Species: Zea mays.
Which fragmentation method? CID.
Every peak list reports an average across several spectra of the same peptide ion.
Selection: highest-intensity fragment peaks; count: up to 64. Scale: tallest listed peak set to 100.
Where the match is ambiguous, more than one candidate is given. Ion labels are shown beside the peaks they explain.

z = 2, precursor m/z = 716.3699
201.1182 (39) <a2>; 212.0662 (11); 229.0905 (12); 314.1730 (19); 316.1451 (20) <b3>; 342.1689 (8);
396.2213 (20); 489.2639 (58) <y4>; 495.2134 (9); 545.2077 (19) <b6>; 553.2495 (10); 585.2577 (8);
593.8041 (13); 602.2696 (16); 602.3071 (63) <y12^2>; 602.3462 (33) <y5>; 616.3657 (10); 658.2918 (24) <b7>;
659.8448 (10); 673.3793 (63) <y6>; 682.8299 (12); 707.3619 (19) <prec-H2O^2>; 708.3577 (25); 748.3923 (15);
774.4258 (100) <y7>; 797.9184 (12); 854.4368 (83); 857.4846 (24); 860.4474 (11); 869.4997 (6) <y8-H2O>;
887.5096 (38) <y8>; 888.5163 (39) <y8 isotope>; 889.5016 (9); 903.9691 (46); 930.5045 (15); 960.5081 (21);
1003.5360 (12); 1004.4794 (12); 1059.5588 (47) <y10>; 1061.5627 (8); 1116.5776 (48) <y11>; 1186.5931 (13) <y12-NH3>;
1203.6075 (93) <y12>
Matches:
* DISGGDLTALNLDK	99%
Mods: none | Chemical formula: C60H102N16O24 | Theoretical neutral mass: 1430.7253 Da | Matched intensity: 62% | Order not fixed by the main ion series: D1-I2, G5-D6, N11-K14